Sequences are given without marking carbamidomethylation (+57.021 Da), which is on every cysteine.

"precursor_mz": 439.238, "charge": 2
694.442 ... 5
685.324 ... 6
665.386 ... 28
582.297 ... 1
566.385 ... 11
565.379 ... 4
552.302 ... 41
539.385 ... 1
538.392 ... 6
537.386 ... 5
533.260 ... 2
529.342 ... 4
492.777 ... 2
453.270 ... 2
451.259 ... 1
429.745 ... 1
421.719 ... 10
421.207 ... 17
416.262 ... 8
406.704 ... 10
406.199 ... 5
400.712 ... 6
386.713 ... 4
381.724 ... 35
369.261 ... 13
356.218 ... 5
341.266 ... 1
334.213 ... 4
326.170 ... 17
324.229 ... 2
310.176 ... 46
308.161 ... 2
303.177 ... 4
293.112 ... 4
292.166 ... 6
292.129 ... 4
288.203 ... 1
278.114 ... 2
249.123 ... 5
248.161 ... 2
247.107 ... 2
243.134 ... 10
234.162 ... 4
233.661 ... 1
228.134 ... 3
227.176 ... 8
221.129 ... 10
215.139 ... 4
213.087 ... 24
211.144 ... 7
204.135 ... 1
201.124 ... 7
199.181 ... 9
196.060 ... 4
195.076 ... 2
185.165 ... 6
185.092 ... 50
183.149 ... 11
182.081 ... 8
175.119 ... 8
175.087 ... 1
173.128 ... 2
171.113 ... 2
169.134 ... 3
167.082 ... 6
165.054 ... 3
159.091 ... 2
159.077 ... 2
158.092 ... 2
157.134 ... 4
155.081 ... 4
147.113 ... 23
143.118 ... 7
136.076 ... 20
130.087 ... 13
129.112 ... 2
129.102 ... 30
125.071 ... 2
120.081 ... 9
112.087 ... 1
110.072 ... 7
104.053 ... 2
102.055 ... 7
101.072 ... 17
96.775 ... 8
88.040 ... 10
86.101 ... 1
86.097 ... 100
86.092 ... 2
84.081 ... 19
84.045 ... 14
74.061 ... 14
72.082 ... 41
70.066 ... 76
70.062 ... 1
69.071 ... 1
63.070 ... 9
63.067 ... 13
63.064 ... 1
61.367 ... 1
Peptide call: DPLIEYK (60%); DPLLEYK (35%)
Peak labels under the best match:
ion	m/z
y1	147.113
y2	310.176
y4	552.302
y5	665.386
y6++	381.724
b2	213.087
b3	326.170
y1-H2O	129.102
y1-NH3	130.087
y2-H2O	292.166
y3-H2O	421.207
b2-H2O	195.076
b3-H2O	308.161
a1	88.040
a2	185.092
internal PL-CO	183.149
internal LI-CO	199.181
internal PL	211.144
internal IE-CO	215.139
internal LI	227.176
internal IE	243.134
internal EY	293.112
internal PLI	324.229
internal LIE	356.218
internal IEY	406.199
internal PLIE	453.270
imm P	70.066
imm E-H2O	84.045
imm K-NH3	84.081
imm L/I	86.097
imm E	102.055
imm Y	136.076

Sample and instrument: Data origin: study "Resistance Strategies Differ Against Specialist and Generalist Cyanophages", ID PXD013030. Proteins extracted in 2% SDC with sonication, reduced, alkylated and digested twice with trypsin, desalted on C18 tips; label-free reverse-phase nanoLC (180 min gradient) on a Q Exactive Plus, positive mode, top-10 HCD. Enzymatic digestion was performed using trypsin. Which fragmentation method? HCD.